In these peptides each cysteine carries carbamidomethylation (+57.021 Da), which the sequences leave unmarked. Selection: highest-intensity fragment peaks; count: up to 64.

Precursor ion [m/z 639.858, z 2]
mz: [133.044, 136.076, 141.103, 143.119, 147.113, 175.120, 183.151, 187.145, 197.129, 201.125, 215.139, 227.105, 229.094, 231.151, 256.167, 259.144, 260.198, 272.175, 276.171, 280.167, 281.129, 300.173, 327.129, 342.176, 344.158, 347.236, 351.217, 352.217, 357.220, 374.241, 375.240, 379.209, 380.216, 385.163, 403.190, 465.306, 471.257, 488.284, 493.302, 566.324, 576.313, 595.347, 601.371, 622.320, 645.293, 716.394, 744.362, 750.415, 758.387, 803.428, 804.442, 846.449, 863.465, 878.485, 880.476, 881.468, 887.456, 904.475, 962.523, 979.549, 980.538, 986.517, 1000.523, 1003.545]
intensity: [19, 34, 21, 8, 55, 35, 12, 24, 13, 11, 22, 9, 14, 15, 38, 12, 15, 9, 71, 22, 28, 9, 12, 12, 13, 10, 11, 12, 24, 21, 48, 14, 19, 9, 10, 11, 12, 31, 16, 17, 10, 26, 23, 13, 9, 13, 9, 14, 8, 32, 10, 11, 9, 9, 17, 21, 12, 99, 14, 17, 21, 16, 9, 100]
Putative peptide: FKVTSDINNLK
Probability: 99%
Mods: none
Molecular formula: C57H95N15O18
Bond coverage: 10 of 10
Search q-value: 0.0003
From protein: Serpin-7 (100272173, C0J8F8)
Species: Bombyx mori
Observed mass: 1277.701 Da
Ion assignments: 147.113 (y1) | 201.125 (int(VT)) | 229.094 (int(NN)) | 259.144 (b2-17) | 260.198 (y2) | 276.171 (b2) | 342.176 (int(INN)) | 374.241 (y3) | 375.240 (b3) | 471.257 (y4-17) | 488.284 (y4) | 566.324 (y10^2) | 601.371 (y5) | 716.394 (y6) | 803.428 (y7) | 887.456 (b8-18) | 904.475 (y8) | 986.517 (y9-17) | 1003.545 (y9)

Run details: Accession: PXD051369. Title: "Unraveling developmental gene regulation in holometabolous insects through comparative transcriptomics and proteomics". Biological source: Bombyx mori. Recorded for this sample: material: whole animal; time: pupa, day 3 post-pupation; stage: pupa. Proteolysis was carried out with trypsin. MS/MS on Orbitrap Exploris 480, fragmentation by HCD.